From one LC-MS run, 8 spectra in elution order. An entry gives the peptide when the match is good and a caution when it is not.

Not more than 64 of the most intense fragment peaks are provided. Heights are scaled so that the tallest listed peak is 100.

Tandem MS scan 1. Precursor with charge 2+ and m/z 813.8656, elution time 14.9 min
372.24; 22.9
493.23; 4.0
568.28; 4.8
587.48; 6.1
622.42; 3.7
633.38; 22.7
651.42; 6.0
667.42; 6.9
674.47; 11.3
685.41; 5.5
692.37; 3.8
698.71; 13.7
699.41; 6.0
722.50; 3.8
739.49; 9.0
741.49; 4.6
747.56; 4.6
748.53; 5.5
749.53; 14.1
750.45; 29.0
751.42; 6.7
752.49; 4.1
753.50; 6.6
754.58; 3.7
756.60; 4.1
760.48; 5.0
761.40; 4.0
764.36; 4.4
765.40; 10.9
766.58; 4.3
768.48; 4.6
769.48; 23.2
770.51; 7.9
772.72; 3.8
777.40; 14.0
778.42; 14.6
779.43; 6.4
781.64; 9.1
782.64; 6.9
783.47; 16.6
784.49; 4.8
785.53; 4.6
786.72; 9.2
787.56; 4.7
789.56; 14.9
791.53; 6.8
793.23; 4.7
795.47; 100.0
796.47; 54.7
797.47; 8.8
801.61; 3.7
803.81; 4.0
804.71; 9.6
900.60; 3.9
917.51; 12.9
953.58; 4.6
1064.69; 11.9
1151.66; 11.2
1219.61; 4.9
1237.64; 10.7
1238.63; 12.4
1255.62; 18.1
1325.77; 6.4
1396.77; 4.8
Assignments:
y6+: 587.48
y7+: 674.47
y8+: 789.56
y9+: 917.51
y10+: 1064.69
y11+: 1151.66
y12+: 1238.63
y13+: 1325.77
y14+: 1396.77
b9+: 953.58
b12+: 1255.62
y9-NH3+: 900.60
b7-H2O+: 692.37
b12-H2O+: 1237.64
b4-NH3+ or y4+: 372.24
Call: TQ[Deamidated]ASSSFQDSSQPAGK, probability 0.98
Matched intensity: 23% | Bond coverage: 10 of 15 | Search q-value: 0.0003 | Protein match: 28S rRNA (cytosine(4447)-C(5))-methyltransferase (NOP2, P46087) | Observed mass: 1625.717 Da

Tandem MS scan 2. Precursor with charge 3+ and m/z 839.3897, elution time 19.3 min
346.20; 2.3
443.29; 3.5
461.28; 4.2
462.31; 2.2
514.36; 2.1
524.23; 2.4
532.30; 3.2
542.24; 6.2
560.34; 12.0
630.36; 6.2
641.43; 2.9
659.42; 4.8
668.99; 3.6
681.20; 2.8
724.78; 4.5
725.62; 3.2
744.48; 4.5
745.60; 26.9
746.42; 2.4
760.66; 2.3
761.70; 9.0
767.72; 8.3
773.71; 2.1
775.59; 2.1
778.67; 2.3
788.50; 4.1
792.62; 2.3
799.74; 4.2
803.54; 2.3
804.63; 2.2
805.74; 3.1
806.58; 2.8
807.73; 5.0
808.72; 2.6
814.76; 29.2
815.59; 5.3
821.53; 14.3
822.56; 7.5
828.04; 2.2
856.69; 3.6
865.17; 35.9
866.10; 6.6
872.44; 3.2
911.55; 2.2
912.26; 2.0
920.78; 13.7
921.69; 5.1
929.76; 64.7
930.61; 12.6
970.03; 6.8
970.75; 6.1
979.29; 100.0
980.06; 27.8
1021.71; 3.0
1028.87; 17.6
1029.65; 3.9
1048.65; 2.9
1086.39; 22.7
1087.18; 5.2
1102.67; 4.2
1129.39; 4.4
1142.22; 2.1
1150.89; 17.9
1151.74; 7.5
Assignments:
y14++: 814.76
y15++: 865.17
y16++: 929.76
y17++: 979.29
y18++: 1028.87
y19++: 1086.39
y20++: 1150.89
y20+++: 767.72
b3+: 346.20
b4+: 461.28
b5+: 560.34
b6+: 659.42
b5-H2O+: 542.24
y20-H2O+++ or y20-NH3+++: 761.70
y16-H2O++ or y16-NH3++: 920.78
Call: SEEDVVETPAVSHDEHTHQEIK, probability 0.90
Matched intensity: 59% | Bond coverage: 7 of 21 | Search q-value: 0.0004 | Protein match: Lipoamide acyltransferase component of branched-chain alpha-keto acid dehydrogenase complex, mitochondrial (DBT, P11182) | Observed mass: 2515.147 Da

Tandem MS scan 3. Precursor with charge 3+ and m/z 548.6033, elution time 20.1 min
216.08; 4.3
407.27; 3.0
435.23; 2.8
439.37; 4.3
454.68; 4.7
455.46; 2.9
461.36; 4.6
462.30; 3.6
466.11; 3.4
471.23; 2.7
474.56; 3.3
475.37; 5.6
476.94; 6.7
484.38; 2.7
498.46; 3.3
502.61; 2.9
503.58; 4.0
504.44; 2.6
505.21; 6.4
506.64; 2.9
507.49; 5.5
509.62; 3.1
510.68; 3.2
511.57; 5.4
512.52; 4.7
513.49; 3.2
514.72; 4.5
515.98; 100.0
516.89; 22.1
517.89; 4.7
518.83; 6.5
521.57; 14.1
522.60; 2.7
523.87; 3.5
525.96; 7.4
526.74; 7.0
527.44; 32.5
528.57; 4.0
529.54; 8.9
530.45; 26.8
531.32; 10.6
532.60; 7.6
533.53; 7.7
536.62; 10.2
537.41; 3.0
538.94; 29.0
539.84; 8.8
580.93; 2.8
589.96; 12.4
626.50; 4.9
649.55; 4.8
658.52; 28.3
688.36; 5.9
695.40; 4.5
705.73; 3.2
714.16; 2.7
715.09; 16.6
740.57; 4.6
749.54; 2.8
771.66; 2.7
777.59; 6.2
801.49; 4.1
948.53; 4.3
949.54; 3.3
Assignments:
y5+: 461.36
y7+: 695.40
y10++: 515.98
y11++: 589.96
y12++: 658.52
y13++: 715.09
Call: TNLHFQAHSM[Oxidation]GLGSK, probability 0.99
Matched intensity: 31% | Bond coverage: 6 of 14 | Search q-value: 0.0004 | Protein match: Pyruvate carboxylase, mitochondrial (PC, P11498) | Observed mass: 1642.788 Da

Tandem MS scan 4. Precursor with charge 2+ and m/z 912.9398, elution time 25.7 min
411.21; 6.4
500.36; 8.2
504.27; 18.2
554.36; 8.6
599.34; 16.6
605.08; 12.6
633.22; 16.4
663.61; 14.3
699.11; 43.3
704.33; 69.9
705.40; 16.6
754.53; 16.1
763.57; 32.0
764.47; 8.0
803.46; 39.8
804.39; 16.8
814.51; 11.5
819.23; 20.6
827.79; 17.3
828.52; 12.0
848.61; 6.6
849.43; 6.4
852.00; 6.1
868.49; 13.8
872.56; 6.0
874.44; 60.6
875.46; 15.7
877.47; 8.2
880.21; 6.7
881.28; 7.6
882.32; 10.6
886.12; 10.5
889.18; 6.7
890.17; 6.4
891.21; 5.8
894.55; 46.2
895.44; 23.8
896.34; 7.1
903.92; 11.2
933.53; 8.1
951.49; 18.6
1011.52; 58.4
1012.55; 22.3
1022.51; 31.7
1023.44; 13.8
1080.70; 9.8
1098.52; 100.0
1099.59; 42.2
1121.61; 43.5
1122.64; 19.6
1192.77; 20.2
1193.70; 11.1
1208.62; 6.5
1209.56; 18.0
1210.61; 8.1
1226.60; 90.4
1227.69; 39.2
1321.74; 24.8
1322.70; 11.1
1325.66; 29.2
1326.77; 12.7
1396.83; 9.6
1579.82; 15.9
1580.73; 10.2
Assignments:
y4+: 504.27
y5+: 633.22
y6+: 704.33
y7+: 803.46
y8+: 874.44
y9+: 1011.52
y10+: 1098.52
y11+: 1226.60
y12+: 1325.66
y12++: 663.61
y13+: 1396.83
y13++: 699.11
y14++: 763.57
b5+: 500.36
b6+: 599.34
b8+: 814.51
b9+: 951.49
b10+: 1022.51
b11+: 1121.61
b12+: 1192.77
b13+: 1321.74
b15+: 1579.82
y11-H2O+: 1208.62
y11-NH3+: 1209.56
y14-H2O++: 754.53
b4-H2O+: 411.21
b9-H2O+: 933.53
parent-H2O++: 903.92
y6+ 13C: 705.40
y7+ 13C: 804.39
y8+ 13C: 875.46
y9+ 13C: 1012.55
b10+ 13C: 1023.44
y10+ 13C: 1099.59
b11+ 13C: 1122.64
b12+ 13C: 1193.70
y11-NH3+ 13C: 1210.61
y11+ 13C: 1227.69
b13+ 13C: 1322.70
y12+ 13C: 1326.77
b15+ 13C: 1580.73
Call: GIEQ[Deamidated]AVQSHAVAEEEAR, probability 0.98
Matched intensity: 80% | Bond coverage: 12 of 16 | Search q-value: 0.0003 | Protein match: MICOS complex subunit MIC60 (IMMT, Q16891) | Observed mass: 1823.865 Da

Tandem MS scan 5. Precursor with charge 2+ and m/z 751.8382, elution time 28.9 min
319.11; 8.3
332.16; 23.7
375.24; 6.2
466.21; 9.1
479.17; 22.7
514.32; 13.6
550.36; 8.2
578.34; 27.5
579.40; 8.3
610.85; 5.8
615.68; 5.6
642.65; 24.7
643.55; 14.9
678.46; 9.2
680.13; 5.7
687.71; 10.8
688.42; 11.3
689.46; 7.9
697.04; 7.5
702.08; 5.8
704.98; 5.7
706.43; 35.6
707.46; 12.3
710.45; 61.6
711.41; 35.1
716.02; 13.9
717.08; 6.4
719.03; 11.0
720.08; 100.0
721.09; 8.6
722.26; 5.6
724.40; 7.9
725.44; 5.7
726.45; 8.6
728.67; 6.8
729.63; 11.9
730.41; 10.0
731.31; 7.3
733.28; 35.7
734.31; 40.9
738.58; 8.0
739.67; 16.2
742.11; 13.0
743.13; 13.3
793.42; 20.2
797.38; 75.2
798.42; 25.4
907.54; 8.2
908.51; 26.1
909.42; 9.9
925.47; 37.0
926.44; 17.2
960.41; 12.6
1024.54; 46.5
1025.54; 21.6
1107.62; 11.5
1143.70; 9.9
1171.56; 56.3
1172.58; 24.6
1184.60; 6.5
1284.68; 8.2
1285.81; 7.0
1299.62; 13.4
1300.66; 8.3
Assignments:
y3+: 319.11
y4+: 466.21
y6+: 710.45
y7+: 797.38
y8+: 925.47
y9+: 1024.54
y11+: 1300.66
b4+: 479.17
b5+: 578.34
b6+: 706.43
b7+: 793.42
b10+: 1184.60
b11+: 1299.62
b6-H2O+: 688.42
a5+: 550.36
parent-H2O++: 743.13
b5+ 13C: 579.40
b6+ 13C: 707.46
y6+ 13C: 711.41
y7+ 13C: 798.42
y8+ 13C: 926.44
y9+ 13C: 1025.54
Call: MAIM[Dioxidation]VQSPM[Oxidation]FDGK, probability 0.65; M[Dioxidation]AIMVQSPM[Oxidation]FDGK, probability 0.20
The site of the modification is ambiguous.
Protein match: Poly [ADP-ribose] polymerase 1 (PARP1, P09874) | Observed mass: 1501.662 Da

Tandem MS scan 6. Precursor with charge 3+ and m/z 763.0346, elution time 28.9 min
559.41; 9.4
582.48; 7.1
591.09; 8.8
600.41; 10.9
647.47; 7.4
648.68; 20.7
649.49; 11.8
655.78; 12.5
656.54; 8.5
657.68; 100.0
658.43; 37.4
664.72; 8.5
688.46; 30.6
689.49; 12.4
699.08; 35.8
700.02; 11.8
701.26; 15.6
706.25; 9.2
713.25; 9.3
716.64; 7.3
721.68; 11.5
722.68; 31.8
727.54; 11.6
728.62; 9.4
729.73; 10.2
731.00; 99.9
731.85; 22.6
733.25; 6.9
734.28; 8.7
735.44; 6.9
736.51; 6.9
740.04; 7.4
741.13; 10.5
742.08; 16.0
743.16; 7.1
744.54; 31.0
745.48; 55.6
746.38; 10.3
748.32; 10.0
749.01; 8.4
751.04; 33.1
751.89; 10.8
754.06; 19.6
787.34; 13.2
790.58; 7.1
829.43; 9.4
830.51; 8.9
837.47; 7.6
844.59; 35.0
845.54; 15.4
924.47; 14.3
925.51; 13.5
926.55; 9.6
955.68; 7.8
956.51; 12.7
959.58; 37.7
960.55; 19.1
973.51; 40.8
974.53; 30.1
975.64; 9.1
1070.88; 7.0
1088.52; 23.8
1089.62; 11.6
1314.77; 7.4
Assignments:
y5+: 559.41
y6+: 688.46
y8+: 844.59
y9+: 959.58
y10+: 1088.52
y12+: 1314.77
y12++: 657.68
y13++: 701.26
b7+: 829.43
b9+: 973.51
b12++: 664.72
b13++: 722.68
b14++: 751.04
b5-NH3+: 582.48
b9-NH3+: 956.51
b14-H2O++: 742.08
b11++ or y11-H2O++: 600.41
y6+ 13C: 689.49
y8+ 13C: 845.54
y9+ 13C: 960.55
b9+ 13C: 974.53
y10+ 13C: 1089.62
Call: IKNENTEGSPQ[Deamidated]EDGVELEGLK, probability 0.75; IKNEN[Deamidated]TEGSPQEDGVELEGLK, probability 0.10; IKN[Deamidated]ENTEGSPQEDGVELEGLK, probability 0.05
The site of the modification is ambiguous.
Protein match: DNA topoisomerase 2-alpha (TOP2A, P11388) | Observed mass: 2286.082 Da

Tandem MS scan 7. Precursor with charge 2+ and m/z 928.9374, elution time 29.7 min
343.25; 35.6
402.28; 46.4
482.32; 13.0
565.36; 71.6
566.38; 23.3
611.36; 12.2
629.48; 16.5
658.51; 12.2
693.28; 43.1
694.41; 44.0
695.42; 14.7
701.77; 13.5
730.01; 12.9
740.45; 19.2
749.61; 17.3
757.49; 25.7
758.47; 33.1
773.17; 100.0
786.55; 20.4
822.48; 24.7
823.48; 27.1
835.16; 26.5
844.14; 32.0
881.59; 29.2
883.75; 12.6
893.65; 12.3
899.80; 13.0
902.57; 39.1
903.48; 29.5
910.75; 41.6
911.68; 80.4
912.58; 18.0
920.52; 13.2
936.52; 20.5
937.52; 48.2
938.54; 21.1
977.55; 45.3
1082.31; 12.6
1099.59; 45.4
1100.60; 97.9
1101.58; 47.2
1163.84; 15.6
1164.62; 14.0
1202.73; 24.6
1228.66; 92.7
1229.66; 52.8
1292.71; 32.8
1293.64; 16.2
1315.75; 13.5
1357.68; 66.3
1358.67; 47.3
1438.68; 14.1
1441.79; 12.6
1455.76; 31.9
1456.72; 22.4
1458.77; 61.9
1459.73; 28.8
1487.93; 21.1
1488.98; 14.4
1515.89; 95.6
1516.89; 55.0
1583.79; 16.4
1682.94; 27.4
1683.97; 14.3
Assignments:
y4+: 402.28
y5+: 565.36
y6+: 693.28
y7+: 822.48
y8+: 937.52
y9+: 1100.60
y10+: 1228.66
y11+: 1357.68
y12+: 1458.77
y12++: 730.01
y13++: 786.55
y14++: 844.14
b6+: 629.48
b7+: 757.49
b10+: 1164.62
b11+: 1292.71
b12+: 1455.76
b14+: 1583.79
b15+: 1682.94
y12-NH3+: 1441.79
y14-H2O++: 835.16
b5-H2O+: 482.32
b6-H2O+: 611.36
b7-NH3+: 740.45
b12-NH3+: 1438.68
y5+ 13C: 566.38
y8+ 13C: 938.54
y9+ 13C: 1101.58
y10+ 13C: 1229.66
b11+ 13C: 1293.64
y11+ 13C: 1358.67
b12+ 13C: 1456.72
y12+ 13C: 1459.73
b15+ 13C: 1683.97
Call: VADLTEQYN[Deamidated]EQYGAVR, probability 0.50; VADLTEQYNEQ[Deamidated]YGAVR, probability 0.40
The site of the modification is ambiguous.
Protein match: RNA-binding protein 4 (RBM4, Q9BWF3) | Observed mass: 1855.860 Da

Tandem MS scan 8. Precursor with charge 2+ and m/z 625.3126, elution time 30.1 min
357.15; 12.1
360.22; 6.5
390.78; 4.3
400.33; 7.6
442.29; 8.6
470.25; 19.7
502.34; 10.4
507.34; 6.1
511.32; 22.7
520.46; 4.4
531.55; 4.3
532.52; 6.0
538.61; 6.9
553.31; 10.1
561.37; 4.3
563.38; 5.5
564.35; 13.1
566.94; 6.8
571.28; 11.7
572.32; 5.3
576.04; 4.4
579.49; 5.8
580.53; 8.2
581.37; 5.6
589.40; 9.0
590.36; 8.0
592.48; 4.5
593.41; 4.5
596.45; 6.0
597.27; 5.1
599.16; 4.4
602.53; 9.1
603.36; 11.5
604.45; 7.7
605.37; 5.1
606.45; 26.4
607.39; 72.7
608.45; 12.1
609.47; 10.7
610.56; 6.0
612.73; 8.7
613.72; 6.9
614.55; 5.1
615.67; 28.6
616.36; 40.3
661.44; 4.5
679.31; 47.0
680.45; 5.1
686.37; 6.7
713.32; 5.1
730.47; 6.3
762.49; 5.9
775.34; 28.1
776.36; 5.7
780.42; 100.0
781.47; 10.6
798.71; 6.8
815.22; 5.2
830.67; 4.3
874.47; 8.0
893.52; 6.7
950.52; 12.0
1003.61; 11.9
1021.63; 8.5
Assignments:
y4+: 360.22
y5+: 507.34
y6+: 564.35
y7+: 679.31
y8+: 780.42
y9+: 893.52
y10+: 950.52
y11+: 1021.63
y11++: 511.32
b4+: 357.15
b5+: 470.25
b6+: 571.28
b7+: 686.37
y11-H2O+: 1003.61
b6-H2O+: 553.31
a5+: 442.29
parent-H2O++: 616.36
b6+ 13C: 572.32
y7+ 13C: 680.45
y8+ 13C: 781.47
Call: LDAGLTN[Deamidated]GFGGAR, probability 0.99
Matched intensity: 47% | Bond coverage: 8 of 12 | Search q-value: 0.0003 | Protein match: Bromodomain-containing protein 1 (BRD1, O95696) | Observed mass: 1248.611 Da

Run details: Taxonomy: Homo sapiens. The study maps proteins bound to the long non-coding RNA TUG1 in HEK293T cells by CRISPR-guided proximity biotinylation (CARPID) followed by quantitative mass spectrometry, under normal conditions and after camptothecin treatment. MALAT1-targeted CARPID serves as a specificity comparison. CARPID: dCasRx-guided biotin ligase labelling of lncRNA-proximal proteins in HEK293T cells, streptavidin enrichment of biotinylated proteins, digestion and quantitative LC-MS/MS. The sample: strain: HEK293T; material: cells; treatment: bait: MALAT1-targeting guide RNA; method: CARPID proximity labelling, LC-MS/MS. The protease here was trypsin. MS2 resolution: low (0.5 m/z tolerance).